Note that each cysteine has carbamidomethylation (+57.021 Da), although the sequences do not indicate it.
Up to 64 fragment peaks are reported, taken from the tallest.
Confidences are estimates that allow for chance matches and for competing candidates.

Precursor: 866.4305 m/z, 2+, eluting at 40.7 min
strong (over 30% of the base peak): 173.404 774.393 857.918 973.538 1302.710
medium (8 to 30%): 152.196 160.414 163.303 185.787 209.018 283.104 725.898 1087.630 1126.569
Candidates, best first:
#1 [Gln->pyro-Glu]-QNGFTDIAKEVIEER, probability 90%
Mods: cyclisation to pyroglutamate on the N-terminus | Formula: C75H118N20O27 | Calculated monoisotopic mass: 1730.8475 Da | Intensity explained: 44% | Bonds covered: 4 of 14 | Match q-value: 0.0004 | Taxon: Ferrimicrobium acidiphilum | Neutral mass: 1730.846 Da
Fragment ions:
283.104,b3
774.393,y6
857.918,precursor-NH3++
973.538,y8
1302.710,y11

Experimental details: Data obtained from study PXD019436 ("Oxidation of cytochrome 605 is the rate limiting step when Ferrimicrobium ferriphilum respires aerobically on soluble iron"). Taxonomy: Ferrimicrobium acidiphilum DSM 19497. Peptides were generated by digestion with trypsin. MS/MS on Orbitrap Fusion, fragmentation by HCD.